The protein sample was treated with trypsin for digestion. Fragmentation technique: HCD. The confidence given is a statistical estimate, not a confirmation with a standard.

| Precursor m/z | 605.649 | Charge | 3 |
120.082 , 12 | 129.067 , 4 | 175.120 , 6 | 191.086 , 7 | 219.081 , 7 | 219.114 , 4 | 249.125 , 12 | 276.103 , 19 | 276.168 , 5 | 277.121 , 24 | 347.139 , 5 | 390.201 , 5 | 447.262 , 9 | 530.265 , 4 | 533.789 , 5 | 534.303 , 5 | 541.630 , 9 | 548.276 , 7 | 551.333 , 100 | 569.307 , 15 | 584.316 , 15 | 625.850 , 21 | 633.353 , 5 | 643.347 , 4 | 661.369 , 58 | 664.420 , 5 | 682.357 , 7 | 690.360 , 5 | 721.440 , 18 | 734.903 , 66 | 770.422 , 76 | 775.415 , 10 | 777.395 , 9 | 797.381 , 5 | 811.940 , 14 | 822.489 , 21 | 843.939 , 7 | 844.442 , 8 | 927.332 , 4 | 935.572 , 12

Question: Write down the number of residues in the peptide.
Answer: Number of residues: 17.

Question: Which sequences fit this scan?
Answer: GAM(+15.99)AFALAIRDTATYAR [0.99]

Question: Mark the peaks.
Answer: 175.12 [y1], 682.36 [y6], 797.38 [y7], 533.79 [y9 2+], 569.31 [y10 2+], 625.85 [y11 2+], 661.37 [y12 2+], 734.90 [y13 2+], 770.42 [y14 2+], 843.94 [y15 2+], 129.07 [b2], 276.10 [b3], 347.14 [b4], 811.94 [y15-CH4SO 2+], 844.44 [b9-H2O], 584.32 [prec-CH4SO 3+], 191.09 [int(AM(+15.99)-CO)], 219.08 [int(AM(+15.99))], 219.11 [int(AF)], 120.08 [imm(F)]